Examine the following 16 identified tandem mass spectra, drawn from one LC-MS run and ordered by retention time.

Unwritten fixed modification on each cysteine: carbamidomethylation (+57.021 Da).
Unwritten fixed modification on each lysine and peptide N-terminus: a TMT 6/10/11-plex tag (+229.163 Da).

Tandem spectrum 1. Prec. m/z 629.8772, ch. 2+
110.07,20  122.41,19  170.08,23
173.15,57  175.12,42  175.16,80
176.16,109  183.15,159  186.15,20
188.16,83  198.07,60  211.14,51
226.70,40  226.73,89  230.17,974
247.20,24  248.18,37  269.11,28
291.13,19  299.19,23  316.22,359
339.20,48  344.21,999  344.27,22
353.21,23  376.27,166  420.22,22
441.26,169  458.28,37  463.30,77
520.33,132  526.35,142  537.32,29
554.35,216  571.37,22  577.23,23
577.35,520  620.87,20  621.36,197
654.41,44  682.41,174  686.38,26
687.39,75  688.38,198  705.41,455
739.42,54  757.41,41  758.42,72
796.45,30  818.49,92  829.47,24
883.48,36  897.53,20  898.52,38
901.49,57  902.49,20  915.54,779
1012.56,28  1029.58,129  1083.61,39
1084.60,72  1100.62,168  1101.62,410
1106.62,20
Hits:
1) NPIQGGSK	0.99
Ions assigned: 376.27 (y1), 463.30 (y2), 520.33 (y3), 577.35 (y4), 705.41 (y5), 353.21 (y5^2), 818.49 (y6), 915.54 (y7), 458.28 (y7^2), 344.21 (b1), 441.26 (b2), 554.35 (b3), 682.41 (b4), 739.42 (b5), 796.45 (b6), 883.48 (b7), 687.39 (y5-H2O), 688.38 (y5-NH3), 897.53 (y7-H2O), 898.52 (y7-NH3), 537.32 (b3-NH3), 316.22 (a1), 526.35 (a3), 654.41 (a4), 620.87 (precursor-H2O^2), 621.36 (precursor-NH3^2), 183.15 (int. PI-CO), 211.14 (int. PI), 339.20 (int. PIQ), 230.17 (whole tag)

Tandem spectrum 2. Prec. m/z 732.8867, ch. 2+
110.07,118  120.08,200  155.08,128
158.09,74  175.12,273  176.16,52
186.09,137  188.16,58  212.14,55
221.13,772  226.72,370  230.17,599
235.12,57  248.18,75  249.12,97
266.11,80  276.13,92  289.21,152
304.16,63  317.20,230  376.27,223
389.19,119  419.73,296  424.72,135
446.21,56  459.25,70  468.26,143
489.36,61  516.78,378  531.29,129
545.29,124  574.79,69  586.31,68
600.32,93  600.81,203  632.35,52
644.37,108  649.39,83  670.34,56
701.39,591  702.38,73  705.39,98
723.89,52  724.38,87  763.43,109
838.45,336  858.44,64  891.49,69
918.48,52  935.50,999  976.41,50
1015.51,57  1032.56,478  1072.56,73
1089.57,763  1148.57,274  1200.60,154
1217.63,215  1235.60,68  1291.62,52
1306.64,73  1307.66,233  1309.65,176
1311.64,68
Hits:
1) SPCQNCLK	0.90
Ions assigned: 376.27 (y1), 489.36 (y2), 649.39 (y3), 763.43 (y4), 891.49 (y5), 1148.57 (y7), 574.79 (y7^2), 317.20 (b1), 976.41 (b6), 289.21 (a1), 723.89 (precursor-H2O^2), 724.38 (precursor-NH3^2), 230.17 (whole tag)

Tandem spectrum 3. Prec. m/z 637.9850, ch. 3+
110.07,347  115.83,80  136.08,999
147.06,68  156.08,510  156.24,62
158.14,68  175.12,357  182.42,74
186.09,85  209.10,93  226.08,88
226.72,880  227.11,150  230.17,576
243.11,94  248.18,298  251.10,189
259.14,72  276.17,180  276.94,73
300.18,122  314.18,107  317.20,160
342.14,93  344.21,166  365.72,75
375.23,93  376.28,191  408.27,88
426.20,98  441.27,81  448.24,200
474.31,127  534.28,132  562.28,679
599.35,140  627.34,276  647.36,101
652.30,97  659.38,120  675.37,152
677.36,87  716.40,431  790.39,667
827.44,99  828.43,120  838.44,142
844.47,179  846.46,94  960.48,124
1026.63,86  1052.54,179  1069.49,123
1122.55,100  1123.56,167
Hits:
1) SMNIDYDQGGQVVTR	0.99
Ions assigned: 175.12 (y1), 276.17 (y2), 375.23 (y3), 474.31 (y4), 659.38 (y6), 716.40 (y7), 844.47 (y8), 1122.55 (y10), 317.20 (b1), 448.24 (b2), 562.28 (b3), 675.37 (b4), 790.39 (b5), 259.14 (y2-NH3), 827.44 (y8-NH3), 534.28 (a3), 186.09 (int. QG), 243.11 (int. QGG), 136.08 (imm. Y), 230.17 (whole tag)

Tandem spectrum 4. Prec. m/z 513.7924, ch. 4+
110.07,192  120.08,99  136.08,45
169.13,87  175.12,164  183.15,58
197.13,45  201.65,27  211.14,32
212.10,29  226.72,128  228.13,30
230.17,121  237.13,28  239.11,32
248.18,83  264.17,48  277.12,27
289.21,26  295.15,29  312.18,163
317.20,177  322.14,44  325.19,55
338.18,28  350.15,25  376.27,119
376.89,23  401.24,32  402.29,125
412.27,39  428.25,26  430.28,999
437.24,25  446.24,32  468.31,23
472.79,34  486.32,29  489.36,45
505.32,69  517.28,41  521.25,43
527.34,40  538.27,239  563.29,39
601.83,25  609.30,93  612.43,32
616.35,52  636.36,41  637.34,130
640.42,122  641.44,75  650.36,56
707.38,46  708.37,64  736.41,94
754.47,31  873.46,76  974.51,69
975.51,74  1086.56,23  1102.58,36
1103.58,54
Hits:
1) SIPINPVQTHVVPEHR	0.99
Ions assigned: 175.12 (y1), 312.18 (y2), 538.27 (y4), 637.34 (y5), 736.41 (y6), 873.46 (y7), 437.24 (y7^2), 974.51 (y8), 1102.58 (y9), 317.20 (b1), 430.28 (b2), 527.34 (b3), 640.42 (b4), 754.47 (b5), 295.15 (y2-NH3), 521.25 (y4-NH3), 412.27 (b2-H2O), 650.36 (b10-NH3^2), 289.21 (a1), 402.29 (a2), 612.43 (a4), 169.13 (int. PV-CO), 183.15 (int. IP-CO), 197.13 (int. PV), 211.14 (int. IP), 212.10 (int. NP), 228.13 (int. IN), 237.13 (int. HV), 239.11 (int. TH), 325.19 (int. PIN), 338.18 (int. THV), 563.29 (int. PVQTH), 110.07 (imm. H), 230.17 (whole tag), 641.44 (b4 isotope), 975.51 (y8 isotope)

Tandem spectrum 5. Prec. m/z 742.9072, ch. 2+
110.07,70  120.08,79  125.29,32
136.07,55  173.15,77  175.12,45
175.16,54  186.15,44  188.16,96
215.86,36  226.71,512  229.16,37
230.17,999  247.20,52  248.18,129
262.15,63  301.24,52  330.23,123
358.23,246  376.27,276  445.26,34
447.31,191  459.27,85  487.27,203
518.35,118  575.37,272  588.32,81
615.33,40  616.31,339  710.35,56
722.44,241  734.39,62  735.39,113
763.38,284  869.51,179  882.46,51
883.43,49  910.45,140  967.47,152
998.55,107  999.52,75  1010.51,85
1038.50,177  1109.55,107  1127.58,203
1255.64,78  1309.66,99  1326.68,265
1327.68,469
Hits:
1) QEEFFGAAK	0.99
Ions assigned: 376.27 (y1), 447.31 (y2), 518.35 (y3), 575.37 (y4), 722.44 (y5), 869.51 (y6), 998.55 (y7), 1127.58 (y8), 358.23 (b1), 487.27 (b2), 616.31 (b3), 763.38 (b4), 910.45 (b5), 967.47 (b6), 1038.50 (b7), 1109.55 (b8), 330.23 (a1), 459.27 (a2), 588.32 (a3), 735.39 (a4), 882.46 (a5), 1010.51 (a7), 734.39 (precursor-NH3^2), 120.08 (imm. F), 230.17 (whole tag)

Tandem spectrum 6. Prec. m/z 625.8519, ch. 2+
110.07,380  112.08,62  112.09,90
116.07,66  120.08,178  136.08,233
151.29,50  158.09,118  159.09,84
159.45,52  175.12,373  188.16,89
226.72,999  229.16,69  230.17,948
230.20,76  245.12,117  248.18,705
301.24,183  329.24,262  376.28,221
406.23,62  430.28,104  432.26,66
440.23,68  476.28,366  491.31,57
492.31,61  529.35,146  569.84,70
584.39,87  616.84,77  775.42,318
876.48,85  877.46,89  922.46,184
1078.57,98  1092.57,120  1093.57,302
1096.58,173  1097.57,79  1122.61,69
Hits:
1) VTVMDTLSR	0.99
Ions assigned: 175.12 (y1), 476.28 (y4), 922.46 (y8), 329.24 (b1), 430.28 (b2), 529.35 (b3), 775.42 (b5), 158.09 (y1-NH3), 245.12 (y2-NH3), 301.24 (a1), 616.84 (precursor-H2O^2), 112.09 (imm. R-NH3), 230.17 (whole tag)

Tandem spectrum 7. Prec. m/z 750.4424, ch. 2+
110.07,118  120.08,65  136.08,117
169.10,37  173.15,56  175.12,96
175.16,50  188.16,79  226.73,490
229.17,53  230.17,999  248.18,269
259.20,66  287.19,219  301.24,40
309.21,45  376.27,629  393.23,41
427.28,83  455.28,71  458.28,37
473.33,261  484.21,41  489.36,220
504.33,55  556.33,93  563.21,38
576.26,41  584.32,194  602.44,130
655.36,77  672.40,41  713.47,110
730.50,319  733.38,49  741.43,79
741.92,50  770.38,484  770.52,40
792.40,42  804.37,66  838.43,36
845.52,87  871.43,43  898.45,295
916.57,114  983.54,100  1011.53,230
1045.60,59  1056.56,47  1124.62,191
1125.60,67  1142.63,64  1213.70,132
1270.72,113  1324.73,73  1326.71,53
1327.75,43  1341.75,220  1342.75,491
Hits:
1) GPAEADQLLK	0.99
Ions assigned: 376.27 (y1), 489.36 (y2), 602.44 (y3), 730.50 (y4), 845.52 (y5), 916.57 (y6), 1045.60 (y7), 1213.70 (y9), 287.19 (b1), 455.28 (b3), 584.32 (b4), 655.36 (b5), 770.38 (b6), 898.45 (b7), 1011.53 (b8), 1124.62 (b9), 713.47 (y4-NH3), 259.20 (a1), 427.28 (a3), 556.33 (a4), 983.54 (a8), 741.43 (precursor-H2O^2), 741.92 (precursor-NH3^2), 169.10 (int. PA), 484.21 (int. PAEAD), 230.17 (whole tag), 1125.60 (b9 isotope)

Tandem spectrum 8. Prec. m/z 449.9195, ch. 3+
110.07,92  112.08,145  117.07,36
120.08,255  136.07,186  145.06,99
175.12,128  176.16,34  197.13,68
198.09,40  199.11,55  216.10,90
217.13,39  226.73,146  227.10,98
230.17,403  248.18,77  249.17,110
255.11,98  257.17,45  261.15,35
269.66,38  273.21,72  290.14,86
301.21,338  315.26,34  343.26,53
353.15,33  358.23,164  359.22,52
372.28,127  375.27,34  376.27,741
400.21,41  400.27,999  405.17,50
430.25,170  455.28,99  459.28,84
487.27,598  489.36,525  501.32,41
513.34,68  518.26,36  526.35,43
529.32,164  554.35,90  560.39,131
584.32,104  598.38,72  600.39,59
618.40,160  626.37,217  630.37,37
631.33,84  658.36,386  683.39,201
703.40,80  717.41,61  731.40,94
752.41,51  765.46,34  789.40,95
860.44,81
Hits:
1) APGVYIIDDR	0.90
Ions assigned: 175.12 (y1), 290.14 (y2), 405.17 (y3), 518.26 (y4), 631.33 (y5), 301.21 (b1), 455.28 (b3), 554.35 (b4), 717.41 (b5), 273.21 (a1), 526.35 (a4), 136.07 (imm. Y), 230.17 (whole tag)

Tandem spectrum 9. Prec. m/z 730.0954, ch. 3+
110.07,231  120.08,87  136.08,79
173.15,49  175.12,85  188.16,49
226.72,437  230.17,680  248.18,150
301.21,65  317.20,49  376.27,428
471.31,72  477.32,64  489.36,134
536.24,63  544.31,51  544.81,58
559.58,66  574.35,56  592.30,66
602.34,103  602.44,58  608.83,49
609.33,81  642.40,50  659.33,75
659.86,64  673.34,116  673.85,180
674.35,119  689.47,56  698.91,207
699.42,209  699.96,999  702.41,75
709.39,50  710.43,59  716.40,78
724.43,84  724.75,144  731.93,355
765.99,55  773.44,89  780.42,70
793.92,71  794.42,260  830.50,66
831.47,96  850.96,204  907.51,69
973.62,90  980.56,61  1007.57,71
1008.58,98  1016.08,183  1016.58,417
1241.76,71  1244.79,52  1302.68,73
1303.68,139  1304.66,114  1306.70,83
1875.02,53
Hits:
1) GNEEAKEELQLLK	0.90
Ions assigned: 376.27 (y1), 489.36 (y2), 602.44 (y3), 659.33 (b4), 544.31 (b6^2), 608.83 (b7^2), 673.34 (b8^2), 793.92 (b10^2), 724.43 (precursor-NH3^3), 230.17 (whole tag), 544.81 (b6^2 isotope), 673.85 (b8^2 isotope), 674.35 (b8^2 2nd isotope)

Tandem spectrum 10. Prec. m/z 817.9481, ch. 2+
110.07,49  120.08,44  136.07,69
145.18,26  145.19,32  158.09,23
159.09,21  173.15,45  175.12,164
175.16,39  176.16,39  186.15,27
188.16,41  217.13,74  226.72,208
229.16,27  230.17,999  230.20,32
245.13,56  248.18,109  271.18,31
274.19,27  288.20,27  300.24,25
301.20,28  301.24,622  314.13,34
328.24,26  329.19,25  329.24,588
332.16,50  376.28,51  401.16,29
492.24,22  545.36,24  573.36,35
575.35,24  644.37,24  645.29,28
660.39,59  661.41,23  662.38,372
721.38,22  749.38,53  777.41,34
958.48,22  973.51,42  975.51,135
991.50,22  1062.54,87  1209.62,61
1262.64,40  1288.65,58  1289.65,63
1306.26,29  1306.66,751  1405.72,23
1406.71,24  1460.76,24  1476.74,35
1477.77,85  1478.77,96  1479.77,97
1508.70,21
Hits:
1) VPFSPTDSSTVLR	0.99
Ions assigned: 175.12 (y1), 288.20 (y2), 575.35 (y5), 662.38 (y6), 777.41 (y7), 975.51 (y9), 1062.54 (y10), 1209.62 (y11), 1306.66 (y12), 329.24 (b1), 573.36 (b3), 660.39 (b4), 973.51 (b7), 1460.76 (b12), 158.09 (y1-NH3), 271.18 (y2-NH3), 644.37 (y6-H2O), 958.48 (y9-NH3), 1288.65 (y12-H2O), 1289.65 (y12-NH3), 301.24 (a1), 545.36 (a3), 217.13 (int. PF-CO), 245.13 (int. PF), 314.13 (int. PTD), 332.16 (int. PFS), 401.16 (int. SPTD), 645.29 (int. PFSPTD), 120.08 (imm. F), 230.17 (whole tag)

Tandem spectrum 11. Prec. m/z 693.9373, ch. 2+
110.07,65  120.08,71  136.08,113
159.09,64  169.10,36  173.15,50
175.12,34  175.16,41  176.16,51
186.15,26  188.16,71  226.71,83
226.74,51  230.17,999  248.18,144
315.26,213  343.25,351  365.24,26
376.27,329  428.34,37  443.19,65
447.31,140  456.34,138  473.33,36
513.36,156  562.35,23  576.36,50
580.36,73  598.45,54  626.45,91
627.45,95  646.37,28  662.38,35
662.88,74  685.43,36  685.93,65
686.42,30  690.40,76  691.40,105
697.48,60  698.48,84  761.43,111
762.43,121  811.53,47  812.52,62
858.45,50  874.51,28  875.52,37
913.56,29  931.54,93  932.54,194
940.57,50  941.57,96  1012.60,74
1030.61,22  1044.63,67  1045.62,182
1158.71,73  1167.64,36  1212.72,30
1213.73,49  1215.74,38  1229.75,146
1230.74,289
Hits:
1) LLGLANEAK	0.99
Ions assigned: 376.27 (y1), 447.31 (y2), 576.36 (y3), 690.40 (y4), 761.43 (y5), 874.51 (y6), 931.54 (y7), 1044.63 (y8), 343.25 (b1), 456.34 (b2), 513.36 (b3), 626.45 (b4), 697.48 (b5), 811.53 (b6), 940.57 (b7), 315.26 (a1), 428.34 (a2), 598.45 (a4), 685.43 (precursor-NH3^2), 230.17 (whole tag)

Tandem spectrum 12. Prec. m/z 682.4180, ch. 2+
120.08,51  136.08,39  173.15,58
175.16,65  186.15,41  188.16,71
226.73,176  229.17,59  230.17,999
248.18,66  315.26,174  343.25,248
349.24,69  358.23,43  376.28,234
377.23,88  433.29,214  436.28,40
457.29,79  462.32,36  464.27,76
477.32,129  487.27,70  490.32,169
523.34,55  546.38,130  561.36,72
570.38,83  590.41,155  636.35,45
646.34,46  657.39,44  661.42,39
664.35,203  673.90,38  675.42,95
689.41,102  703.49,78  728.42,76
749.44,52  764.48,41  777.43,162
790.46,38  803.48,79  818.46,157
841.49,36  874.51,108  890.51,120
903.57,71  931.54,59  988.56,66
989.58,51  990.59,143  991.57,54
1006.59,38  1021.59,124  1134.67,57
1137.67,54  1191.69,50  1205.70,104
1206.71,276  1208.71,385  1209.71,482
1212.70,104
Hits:
1) LFAQELGK	0.99
Ions assigned: 376.28 (y1), 433.29 (y2), 546.38 (y3), 675.42 (y4), 803.48 (y5), 874.51 (y6), 1021.59 (y7), 343.25 (b1), 490.32 (b2), 561.36 (b3), 689.41 (b4), 818.46 (b5), 931.54 (b6), 988.56 (b7), 315.26 (a1), 462.32 (a2), 661.42 (a4), 790.46 (a5), 673.90 (precursor-NH3^2), 120.08 (imm. F), 230.17 (whole tag)

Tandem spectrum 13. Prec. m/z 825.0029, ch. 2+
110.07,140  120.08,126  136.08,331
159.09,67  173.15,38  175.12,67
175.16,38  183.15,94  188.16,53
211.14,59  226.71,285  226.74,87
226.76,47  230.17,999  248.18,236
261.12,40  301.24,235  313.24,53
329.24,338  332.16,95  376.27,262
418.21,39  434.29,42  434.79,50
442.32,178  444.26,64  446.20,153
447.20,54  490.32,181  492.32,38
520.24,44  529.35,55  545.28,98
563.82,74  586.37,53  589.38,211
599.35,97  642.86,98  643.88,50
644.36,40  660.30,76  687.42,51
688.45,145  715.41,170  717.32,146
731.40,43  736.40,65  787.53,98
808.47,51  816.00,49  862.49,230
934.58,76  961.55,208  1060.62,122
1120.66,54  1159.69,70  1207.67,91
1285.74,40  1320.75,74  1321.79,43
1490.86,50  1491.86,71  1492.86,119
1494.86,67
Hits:
1) VLSGEFVVVNK	0.99
Ions assigned: 376.27 (y1), 490.32 (y2), 589.38 (y3), 688.45 (y4), 787.53 (y5), 934.58 (y6), 1120.66 (y8), 1207.67 (y9), 1320.75 (y10), 329.24 (b1), 442.32 (b2), 529.35 (b3), 586.37 (b4), 715.41 (b5), 862.49 (b6), 961.55 (b7), 1060.62 (b8), 1159.69 (b9), 301.24 (a1), 687.42 (a5), 816.00 (precursor-H2O^2), 120.08 (imm. F), 230.17 (whole tag)

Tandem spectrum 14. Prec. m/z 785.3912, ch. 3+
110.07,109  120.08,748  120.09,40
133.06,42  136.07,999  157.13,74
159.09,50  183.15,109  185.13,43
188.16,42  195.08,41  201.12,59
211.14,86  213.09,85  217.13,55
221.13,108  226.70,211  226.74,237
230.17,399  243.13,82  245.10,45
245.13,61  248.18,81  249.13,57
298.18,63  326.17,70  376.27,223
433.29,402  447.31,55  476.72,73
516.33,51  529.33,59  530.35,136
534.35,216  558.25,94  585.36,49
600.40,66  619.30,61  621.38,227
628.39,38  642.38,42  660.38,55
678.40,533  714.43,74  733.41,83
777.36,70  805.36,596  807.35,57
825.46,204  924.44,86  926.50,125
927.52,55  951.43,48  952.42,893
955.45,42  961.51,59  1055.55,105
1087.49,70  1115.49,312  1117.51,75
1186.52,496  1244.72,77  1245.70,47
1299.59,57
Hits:
1) MEEGEFYAIETFGSTGK	0.99
Ions assigned: 376.27 (y1), 433.29 (y2), 534.35 (y3), 621.38 (y4), 678.40 (y5), 825.46 (y6), 926.50 (y7), 1055.55 (y8), 619.30 (b3), 805.36 (b5), 952.42 (b6), 1115.49 (b7), 1186.52 (b8), 1299.59 (b9), 516.33 (y3-H2O), 660.38 (y5-H2O), 924.44 (y15-NH3^2), 777.36 (a5), 1087.49 (a7), 157.13 (int. AI-CO), 185.13 (int. AI), 221.13 (int. TF-CO), 243.13 (int. IE), 249.13 (int. TF), 120.08 (imm. F), 136.07 (imm. Y), 230.17 (whole tag)

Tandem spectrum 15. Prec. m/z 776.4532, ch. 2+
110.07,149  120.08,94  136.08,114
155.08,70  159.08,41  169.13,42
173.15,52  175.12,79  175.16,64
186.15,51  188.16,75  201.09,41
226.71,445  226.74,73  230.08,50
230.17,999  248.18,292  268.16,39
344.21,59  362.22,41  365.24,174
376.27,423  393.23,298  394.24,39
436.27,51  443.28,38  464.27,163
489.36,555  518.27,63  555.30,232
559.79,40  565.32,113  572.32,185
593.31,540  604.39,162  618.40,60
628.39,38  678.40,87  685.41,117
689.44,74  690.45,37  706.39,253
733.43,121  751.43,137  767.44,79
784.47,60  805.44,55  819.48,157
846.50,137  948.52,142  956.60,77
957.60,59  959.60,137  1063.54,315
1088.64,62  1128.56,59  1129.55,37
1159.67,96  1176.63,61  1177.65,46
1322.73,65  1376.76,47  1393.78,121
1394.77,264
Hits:
1) YAEILEDLK	0.99
Ions assigned: 376.27 (y1), 489.36 (y2), 604.39 (y3), 733.43 (y4), 846.50 (y5), 959.60 (y6), 1088.64 (y7), 1159.67 (y8), 393.23 (b1), 464.27 (b2), 593.31 (b3), 706.39 (b4), 819.48 (b5), 948.52 (b6), 1063.54 (b7), 1176.63 (b8), 365.24 (a1), 436.27 (a2), 565.32 (a3), 678.40 (a4), 767.44 (precursor-H2O^2), 201.09 (int. AE), 136.08 (imm. Y), 230.17 (whole tag), 394.24 (b1 isotope), 1177.65 (b8 isotope)

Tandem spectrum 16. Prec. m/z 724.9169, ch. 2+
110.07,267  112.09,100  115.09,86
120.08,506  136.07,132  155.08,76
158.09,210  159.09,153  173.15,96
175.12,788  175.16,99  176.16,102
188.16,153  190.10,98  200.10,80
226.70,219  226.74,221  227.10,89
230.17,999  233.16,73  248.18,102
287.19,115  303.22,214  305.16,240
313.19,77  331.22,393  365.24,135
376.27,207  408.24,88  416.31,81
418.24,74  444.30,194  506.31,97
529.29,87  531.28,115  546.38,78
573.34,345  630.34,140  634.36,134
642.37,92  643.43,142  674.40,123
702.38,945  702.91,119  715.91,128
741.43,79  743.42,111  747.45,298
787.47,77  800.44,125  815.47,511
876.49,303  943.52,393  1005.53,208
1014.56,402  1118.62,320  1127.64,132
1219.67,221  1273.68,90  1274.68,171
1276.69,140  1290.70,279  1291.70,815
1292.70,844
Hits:
1) TLEEIQALFR	0.99
Ions assigned: 175.12 (y1), 506.31 (y4), 634.36 (y5), 747.45 (y6), 876.49 (y7), 1005.53 (y8), 1118.62 (y9), 331.22 (b1), 444.30 (b2), 573.34 (b3), 702.38 (b4), 815.47 (b5), 943.52 (b6), 1014.56 (b7), 1127.64 (b8), 158.09 (y1-NH3), 305.16 (y2-NH3), 418.24 (y3-NH3), 303.22 (a1), 416.31 (a2), 674.40 (a4), 787.47 (a5), 715.91 (precursor-H2O^2), 200.10 (int. QA), 313.19 (int. IQA), 112.09 (imm. R-NH3), 120.08 (imm. F), 230.17 (whole tag)

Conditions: Source species: Arabidopsis thaliana. Proteolysis: trypsin. Instrument: Q Exactive, HCD.